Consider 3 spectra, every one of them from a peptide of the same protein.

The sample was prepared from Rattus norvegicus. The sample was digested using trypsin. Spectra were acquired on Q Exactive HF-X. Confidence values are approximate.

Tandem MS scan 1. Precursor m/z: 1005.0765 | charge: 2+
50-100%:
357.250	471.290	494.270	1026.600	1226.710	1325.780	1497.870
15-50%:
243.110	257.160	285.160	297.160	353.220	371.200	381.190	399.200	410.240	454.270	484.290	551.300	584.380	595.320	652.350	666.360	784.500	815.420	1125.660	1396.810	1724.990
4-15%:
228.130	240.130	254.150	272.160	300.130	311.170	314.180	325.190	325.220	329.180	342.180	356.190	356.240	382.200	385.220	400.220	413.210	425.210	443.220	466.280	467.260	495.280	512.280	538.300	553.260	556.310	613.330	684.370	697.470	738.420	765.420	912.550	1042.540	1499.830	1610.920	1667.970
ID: GAGVGGITAVTVNQSLLNPLK 99%
Peak annotations: 1226.710 y11 | 1497.870 y14 | 1325.780 y12 | 357.250 y3 | 494.270 b7-H2O | 1026.600 y9 | 471.290 y4 | 1396.810 y13 | 484.290 a7 | 257.160 a4 | 1125.660 y10 | 1724.990 y17 | 454.270 y4-NH3 | 584.380 y5 | 784.500 y7 | 285.160 b4 | 243.110 internal NQ | 666.360 b9-H2O | 399.200 b6 | 381.190 b6-H2O | 595.320 b8-H2O | 684.370 b9 | 314.180 a5 | 254.150 internal GIT-H2O | 613.330 b8 | 765.420 b10-H2O | 512.280 b7 | 697.470 y6 | 1667.970 y16 | 311.170 internal QSL-H2O | 329.180 internal QSL | 912.550 y8 | 342.180 b5 | 1610.920 y15 | 272.160 internal GIT | 325.190 internal LNP

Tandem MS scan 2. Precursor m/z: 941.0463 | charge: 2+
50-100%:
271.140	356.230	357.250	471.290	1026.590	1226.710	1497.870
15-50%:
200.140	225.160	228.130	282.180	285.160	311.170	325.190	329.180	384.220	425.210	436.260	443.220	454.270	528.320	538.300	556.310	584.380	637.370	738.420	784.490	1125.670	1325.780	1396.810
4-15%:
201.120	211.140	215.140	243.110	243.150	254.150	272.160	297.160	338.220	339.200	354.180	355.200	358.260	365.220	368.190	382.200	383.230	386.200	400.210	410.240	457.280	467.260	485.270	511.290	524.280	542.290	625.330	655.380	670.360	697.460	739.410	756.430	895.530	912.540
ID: GVGGITAVTVNQSLLNPLK 99%
Peak annotations: 1226.710 y11 | 471.290 y4 | 357.250 y3 | 356.230 a5 | 1026.590 y9 | 1497.870 y14 | 271.140 b4 | 1325.780 y12 | 556.310 b7 | 1396.810 y13 | 1125.670 y10 | 454.270 y4-NH3 | 538.300 b7-H2O | 584.380 y5 | 311.170 internal QSL-H2O | 784.490 y7 | 329.180 internal QSL | 637.370 b8-H2O | 384.220 b5 | 738.420 b9-H2O | 467.260 b6-H2O | 655.380 b8 | 272.160 internal GIT | 243.110 internal NQ | 485.270 b6 | 912.540 y8 | 697.460 y6 | 254.150 internal GIT-H2O | 756.430 b9 | 457.280 a6 | 215.140 internal IT | 895.530 y8-NH3

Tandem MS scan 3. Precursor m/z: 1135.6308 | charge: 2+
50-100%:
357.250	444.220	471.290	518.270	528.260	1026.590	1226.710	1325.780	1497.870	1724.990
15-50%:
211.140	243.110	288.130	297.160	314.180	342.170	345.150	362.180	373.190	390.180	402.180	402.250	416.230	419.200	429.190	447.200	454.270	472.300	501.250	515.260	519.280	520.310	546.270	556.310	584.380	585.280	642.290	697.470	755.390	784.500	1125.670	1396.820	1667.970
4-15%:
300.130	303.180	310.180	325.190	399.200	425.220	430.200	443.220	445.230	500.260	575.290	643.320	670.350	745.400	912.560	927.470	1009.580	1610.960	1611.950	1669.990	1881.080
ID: GFGGAGVGGITAVTVNQSLLNPLK 99%
Peak annotations: 1226.710 y11 | 1497.870 y14 | 528.260 b7-H2O | 1724.990 y17 | 357.250 y3 | 471.290 y4 | 1026.590 y9 | 518.270 a7 | 1325.780 y12 | 1396.820 y13 | 755.390 b10-H2O | 243.110 internal NQ | 447.200 b6 | 584.380 y5 | 1125.670 y10 | 784.500 y7 | 585.280 b8-H2O | 642.290 b9-H2O | 429.190 b6-H2O | 1667.970 y16 | 454.270 y4-NH3 | 546.270 b7 | 390.180 b5 | 697.470 y6 | 1611.950 y15 13C | 927.470 b12-H2O | 1610.960 y15 | 1009.580 y9-NH3 | 325.190 internal LNP | 912.560 y8 | 1881.080 y19

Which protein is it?
Keratin, type II cytoskeletal 8 (Krt8, Q10758).

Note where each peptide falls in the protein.
GFGGAGVGGITAVTVNQSLLNPLK (54-77), GAGVGGITAVTVNQSLLNPLK (57-77), GVGGITAVTVNQSLLNPLK (59-77).

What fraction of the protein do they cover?
They account for 24 of the protein's 483 residues (5%).